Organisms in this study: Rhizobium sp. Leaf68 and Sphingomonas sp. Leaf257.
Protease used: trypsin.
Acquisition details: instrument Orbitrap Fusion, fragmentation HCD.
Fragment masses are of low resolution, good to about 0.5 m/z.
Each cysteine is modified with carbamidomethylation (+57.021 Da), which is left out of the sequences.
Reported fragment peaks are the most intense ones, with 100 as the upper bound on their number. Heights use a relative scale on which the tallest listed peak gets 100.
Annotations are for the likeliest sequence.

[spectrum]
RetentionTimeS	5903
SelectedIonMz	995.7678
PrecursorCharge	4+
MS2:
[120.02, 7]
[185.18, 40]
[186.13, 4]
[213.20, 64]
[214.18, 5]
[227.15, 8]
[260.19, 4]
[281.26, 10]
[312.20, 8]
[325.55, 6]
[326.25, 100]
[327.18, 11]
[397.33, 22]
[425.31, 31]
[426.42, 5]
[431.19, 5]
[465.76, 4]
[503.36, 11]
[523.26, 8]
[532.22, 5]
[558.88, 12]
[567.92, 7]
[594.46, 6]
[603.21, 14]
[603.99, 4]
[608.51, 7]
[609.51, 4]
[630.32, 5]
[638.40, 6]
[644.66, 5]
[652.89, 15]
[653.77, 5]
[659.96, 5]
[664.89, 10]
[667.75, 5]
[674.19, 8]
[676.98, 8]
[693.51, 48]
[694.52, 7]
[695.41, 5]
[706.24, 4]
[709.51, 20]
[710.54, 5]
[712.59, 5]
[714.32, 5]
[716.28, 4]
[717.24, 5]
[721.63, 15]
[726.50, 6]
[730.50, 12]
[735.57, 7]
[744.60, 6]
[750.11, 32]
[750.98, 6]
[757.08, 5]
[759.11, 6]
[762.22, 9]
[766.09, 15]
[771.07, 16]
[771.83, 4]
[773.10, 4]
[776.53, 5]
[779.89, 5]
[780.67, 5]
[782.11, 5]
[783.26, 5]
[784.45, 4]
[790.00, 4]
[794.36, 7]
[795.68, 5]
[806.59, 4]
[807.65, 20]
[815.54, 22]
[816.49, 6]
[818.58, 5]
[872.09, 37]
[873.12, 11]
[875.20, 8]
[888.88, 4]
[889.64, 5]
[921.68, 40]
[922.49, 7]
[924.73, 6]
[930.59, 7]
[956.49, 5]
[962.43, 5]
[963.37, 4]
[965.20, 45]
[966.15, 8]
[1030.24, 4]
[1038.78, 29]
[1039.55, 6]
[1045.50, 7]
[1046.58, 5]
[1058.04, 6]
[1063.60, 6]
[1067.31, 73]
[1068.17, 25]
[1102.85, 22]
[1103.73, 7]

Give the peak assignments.
y2 +LK 260.19
y5 +TAA 503.36
y9 930.59
y10 +D 1045.50
y10++ 523.26
y11++ +A 558.88
y14++ +PAT 693.51
y15++ +I 750.11
y16++ +D 807.65
y17++ +E 872.09
y19++ +SV 965.20
y20++ +F 1038.78
y21++ +G 1067.31
y22++ +A 1102.85
b2 +VI 213.20
b3 +L 326.25
b4 +V 425.31
b17++ 815.54
a2 185.18
a4 397.33
y28+++ or y18++ 921.68
immonium F 120.02
b4 iso1 426.42
y10 iso1 1046.58

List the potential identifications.
* VILVPESAHGTNPATAAFAGFSVEDIPATADGRVDTAALK - confident, 99%

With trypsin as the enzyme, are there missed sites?
The peptide has 1, after R33.

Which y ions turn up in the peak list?
y2, y5, y9, y10, y11, y14, y15, y16, y17, y19, y20, y21 and y22.

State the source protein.
glycine dehydrogenase (aminomethyl-transferring) (SB4_01415, A0A147J2V3, Sphingomonas sanguinis), residues 188 to 227; it is shared, with other genes numbering 1.

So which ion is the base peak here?
Peak at m/z 326.25, assigned b3: the first 3 residues (VIL), charge 1+.